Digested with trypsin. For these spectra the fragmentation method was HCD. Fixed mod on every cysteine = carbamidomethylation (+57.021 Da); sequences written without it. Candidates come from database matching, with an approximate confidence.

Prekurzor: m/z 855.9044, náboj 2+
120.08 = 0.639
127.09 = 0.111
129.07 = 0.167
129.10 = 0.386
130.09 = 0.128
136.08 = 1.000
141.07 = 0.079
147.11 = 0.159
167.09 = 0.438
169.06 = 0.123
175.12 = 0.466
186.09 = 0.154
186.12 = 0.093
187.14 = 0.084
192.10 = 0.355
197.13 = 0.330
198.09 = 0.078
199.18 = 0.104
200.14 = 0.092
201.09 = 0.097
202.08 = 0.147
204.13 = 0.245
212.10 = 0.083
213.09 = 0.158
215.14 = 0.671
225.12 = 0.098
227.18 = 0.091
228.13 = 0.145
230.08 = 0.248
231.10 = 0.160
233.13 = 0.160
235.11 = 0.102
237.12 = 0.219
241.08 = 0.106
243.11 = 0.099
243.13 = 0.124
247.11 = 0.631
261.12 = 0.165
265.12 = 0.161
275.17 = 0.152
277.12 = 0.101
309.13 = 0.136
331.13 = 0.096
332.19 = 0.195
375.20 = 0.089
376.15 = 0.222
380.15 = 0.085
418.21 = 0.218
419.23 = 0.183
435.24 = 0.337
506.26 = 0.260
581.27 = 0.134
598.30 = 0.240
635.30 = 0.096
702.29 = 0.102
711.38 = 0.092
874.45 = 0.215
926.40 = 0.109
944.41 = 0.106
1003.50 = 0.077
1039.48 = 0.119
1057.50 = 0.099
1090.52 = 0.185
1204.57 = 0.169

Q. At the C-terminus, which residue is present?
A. R (arginine).

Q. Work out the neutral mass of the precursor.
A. First m/z − 1.00728, then × 2: 1709.794 Da.

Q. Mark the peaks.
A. imm(Y) at 136.08, y1 at 175.12, a2 at 237.12, b2-H2O at 247.11, b2 at 265.12, internal-NSE at 331.13, b3-H2O at 376.15, internal-SEY at 380.15, y3-NH3 at 418.21, y3 at 435.24, y4-NH3 at 581.27, y4 at 598.30, y5 at 711.38, y6 at 874.45, y7 at 1003.50, y8 at 1090.52, y9 at 1204.57

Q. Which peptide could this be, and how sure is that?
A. {"YTELNSEYIYPYR": 0.99}